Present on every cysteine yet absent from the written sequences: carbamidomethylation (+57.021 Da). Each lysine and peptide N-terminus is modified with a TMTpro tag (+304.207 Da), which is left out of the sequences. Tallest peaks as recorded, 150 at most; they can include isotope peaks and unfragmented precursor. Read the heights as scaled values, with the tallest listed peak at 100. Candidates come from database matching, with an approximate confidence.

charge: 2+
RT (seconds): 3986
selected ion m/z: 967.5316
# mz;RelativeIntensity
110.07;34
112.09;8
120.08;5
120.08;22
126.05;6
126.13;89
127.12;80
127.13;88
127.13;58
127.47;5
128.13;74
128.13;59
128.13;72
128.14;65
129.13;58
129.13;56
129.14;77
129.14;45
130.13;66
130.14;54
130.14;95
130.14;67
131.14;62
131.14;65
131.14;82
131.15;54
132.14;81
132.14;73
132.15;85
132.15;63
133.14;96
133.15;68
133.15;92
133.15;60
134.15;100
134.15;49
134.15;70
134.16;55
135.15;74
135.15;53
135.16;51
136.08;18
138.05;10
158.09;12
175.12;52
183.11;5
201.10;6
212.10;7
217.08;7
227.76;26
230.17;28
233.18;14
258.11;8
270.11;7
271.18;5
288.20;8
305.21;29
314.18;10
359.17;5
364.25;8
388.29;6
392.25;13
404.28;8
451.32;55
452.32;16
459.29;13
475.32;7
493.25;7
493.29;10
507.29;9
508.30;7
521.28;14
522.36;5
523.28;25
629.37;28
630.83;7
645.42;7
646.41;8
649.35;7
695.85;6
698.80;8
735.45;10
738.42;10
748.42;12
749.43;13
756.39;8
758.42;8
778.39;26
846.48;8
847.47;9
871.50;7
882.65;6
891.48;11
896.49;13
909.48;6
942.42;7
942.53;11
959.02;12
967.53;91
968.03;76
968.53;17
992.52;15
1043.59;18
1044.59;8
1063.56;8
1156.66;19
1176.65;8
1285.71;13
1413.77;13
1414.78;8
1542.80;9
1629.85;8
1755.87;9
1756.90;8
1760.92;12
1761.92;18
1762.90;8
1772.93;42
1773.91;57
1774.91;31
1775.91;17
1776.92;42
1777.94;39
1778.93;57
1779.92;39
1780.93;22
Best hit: SEQEITALEQNVIR (99%)
Formula: C76[13C]7H141N21[15N]2O29
Calculated monoisotopic mass: 1933.0441 Da
Mass error: +2.3 ppm
Backbone bonds with an ion: 11 of 13
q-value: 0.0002
Taxon: Homo sapiens
Assignments:
y1 +R 175.12
y2 +I 288.20
y5 +QNV 629.37
y6 +E 758.42
y7 +L 871.50
y8 +A 942.53
y9 +T 1043.59
y10 +I 1156.66
y11 +E 1285.71
y12 +Q 1413.77
y13 +E 1542.80
b1 +S 392.25
b2 +E 521.28
b3 +Q 649.35
b4 +E 778.39
b5 +I 891.48
b6 +T 992.52
b7 +A 1063.56
b8 +L 1176.65
y1-NH3 158.09
y2-NH3 271.18
b12-NH3 1629.85
a1 364.25
a2 493.29
precursor-NH3 2+ 959.02
precursor 2+ 967.53
immonium R-NH3 112.09
whole tag 305.21
reporter 126.13
reporter 127.12
reporter 127.13
reporter 127.13
reporter 128.13
reporter 128.13
reporter 128.13
reporter 128.14
reporter 129.13
reporter 129.13
reporter 129.14
reporter 129.14
reporter 130.13
reporter 130.14
reporter 130.14
reporter 130.14
reporter 131.14
reporter 131.14
reporter 131.14
reporter 131.15
reporter 132.14
reporter 132.14
reporter 132.15
reporter 132.15
reporter 133.14
reporter 133.15
reporter 133.15
reporter 133.15
reporter 134.15
reporter 134.15
reporter 134.15
reporter 134.16
reporter 135.15
reporter 135.15
reporter 135.16
precursor 2+ isotope 968.03
precursor 2+ 2nd isotope 968.53
y9 isotope 1044.59
y12 isotope 1414.78

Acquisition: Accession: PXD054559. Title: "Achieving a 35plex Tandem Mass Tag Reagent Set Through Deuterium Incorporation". organism=Homo sapiens. enzyme=trypsin. Tandem mass spectra were obtained by HCD.